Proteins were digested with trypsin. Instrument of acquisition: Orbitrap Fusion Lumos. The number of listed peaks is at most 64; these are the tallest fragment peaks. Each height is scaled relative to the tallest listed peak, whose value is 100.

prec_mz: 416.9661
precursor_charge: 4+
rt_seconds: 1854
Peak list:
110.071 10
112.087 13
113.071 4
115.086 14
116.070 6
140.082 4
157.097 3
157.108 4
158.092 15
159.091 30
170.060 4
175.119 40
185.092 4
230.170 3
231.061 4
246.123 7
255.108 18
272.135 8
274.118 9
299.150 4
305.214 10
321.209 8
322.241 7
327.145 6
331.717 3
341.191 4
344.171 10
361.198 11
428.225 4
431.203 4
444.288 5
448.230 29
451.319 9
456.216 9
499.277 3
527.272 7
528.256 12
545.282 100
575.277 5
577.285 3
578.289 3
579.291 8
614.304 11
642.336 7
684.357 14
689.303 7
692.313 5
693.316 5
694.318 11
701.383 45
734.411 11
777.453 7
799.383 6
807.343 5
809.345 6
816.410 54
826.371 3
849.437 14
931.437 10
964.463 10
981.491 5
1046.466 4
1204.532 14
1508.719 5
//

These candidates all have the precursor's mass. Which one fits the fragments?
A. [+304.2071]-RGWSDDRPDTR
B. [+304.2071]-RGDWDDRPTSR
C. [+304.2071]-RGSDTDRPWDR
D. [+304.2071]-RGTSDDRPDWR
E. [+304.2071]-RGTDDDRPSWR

Best fit: E
Series b and y, matched ions: 2 for A, 2 for B, 2 for C, 4 for D and 12 for E.

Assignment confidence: 0.99
Assigned peaks: 112.087: R-NH3 immonium, 157.097: internal-PS-CO, 157.108: y1-H2O, 158.092: y1-NH3, 159.091: W immonium, 175.119: y1, 185.092: internal-PS, 231.061: internal-DD, 246.123: internal-SW-CO, 272.135: internal-DR, 274.118: internal-SW, 305.214: cleaved tag, 341.191: internal-RPS, 344.171: y2-NH3, 361.198: y2, 431.203: y3-NH3, 448.230: y3, 456.216: internal-DRPS, 527.272: y4-H2O, 528.256: y4-NH3, 545.282: y4, 684.357: y5-NH3, 701.383: y5, 734.411: b4, 799.383: y6-NH3, 816.410: y6, 849.437: b5, 931.437: y7, 964.463: b6, 1046.466: y8, 1204.532: y10